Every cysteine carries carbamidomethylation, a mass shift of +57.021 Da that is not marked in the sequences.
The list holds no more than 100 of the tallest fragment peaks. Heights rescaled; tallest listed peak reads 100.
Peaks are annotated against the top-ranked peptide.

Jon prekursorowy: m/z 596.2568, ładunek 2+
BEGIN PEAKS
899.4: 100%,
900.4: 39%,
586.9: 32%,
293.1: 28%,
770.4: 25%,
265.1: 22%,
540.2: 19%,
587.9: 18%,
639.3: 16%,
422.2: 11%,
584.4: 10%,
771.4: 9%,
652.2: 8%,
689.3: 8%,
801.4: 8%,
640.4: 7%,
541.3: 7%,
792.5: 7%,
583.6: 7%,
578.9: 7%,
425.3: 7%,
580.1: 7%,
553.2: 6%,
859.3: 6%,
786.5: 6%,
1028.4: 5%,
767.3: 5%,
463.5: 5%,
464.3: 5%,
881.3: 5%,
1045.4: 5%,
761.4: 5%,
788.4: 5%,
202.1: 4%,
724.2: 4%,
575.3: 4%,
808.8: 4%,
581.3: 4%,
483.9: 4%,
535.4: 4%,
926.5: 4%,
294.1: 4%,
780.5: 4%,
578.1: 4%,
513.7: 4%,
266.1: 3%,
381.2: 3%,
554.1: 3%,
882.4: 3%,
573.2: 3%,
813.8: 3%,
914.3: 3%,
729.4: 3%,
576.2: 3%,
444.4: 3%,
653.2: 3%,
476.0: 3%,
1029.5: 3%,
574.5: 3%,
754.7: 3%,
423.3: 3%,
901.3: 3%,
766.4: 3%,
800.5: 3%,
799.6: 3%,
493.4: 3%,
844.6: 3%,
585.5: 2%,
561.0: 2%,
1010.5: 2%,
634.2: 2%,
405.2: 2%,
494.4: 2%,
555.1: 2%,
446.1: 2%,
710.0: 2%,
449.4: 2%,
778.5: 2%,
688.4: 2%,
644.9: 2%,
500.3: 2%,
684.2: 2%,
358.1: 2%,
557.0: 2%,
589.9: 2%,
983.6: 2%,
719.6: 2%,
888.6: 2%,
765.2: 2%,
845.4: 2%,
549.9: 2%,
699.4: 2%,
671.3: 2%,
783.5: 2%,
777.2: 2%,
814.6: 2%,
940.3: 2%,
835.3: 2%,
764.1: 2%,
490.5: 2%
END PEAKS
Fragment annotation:
* 425.3 = y3 +FMK
* 540.2 = y4 +D
* 639.3 = y5 +V
* 770.4 = y6 +M
* 899.4 = y7 +E
* 293.1 = b2 +YE
* 422.2 = b3 +E
* 553.2 = b4 +M
* 652.2 = b5 +V
* 767.3 = b6 +D
* 914.3 = b7 +F
* 1045.4 = b8 +M
* 881.3 = y7-H2O
* 1010.5 = y8-H2O
* 634.2 = b5-H2O
* 265.1 = a2
* 586.9 = p-H2O++
* 423.3 = b3 13C
* 541.3 = y4 13C
* 640.4 = y5 13C
* 653.2 = b5 13C
* 771.4 = y6 13C
* 900.4 = y7 13C
Interpretation: YEEMVDFMK, high, 99%
PTMs: none | Monoisotopic mass: 1190.4988 Da | Explained intensity: 57% | Cleavages seen: 7 of 8 | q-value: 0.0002 | From protein: 14-3-3 domain-containing protein (KP509_31G032200, A0A8T2QWU1) | Protein positions: 23-31 | Organism: Ceratopteris richardii | Order not shown by the fragments: Y1-E2

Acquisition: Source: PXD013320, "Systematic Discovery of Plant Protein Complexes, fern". Sample: Ceratopteris richardii. Recorded for this sample: run type: fraction series; material: frond extract; extract: native extract, size exclusion chromatography. Proteins were subjected to digestion with trypsin. Tandem mass spectra were obtained on Orbitrap Fusion. Fragments were measured at unit resolution, so match them within 0.5 m/z.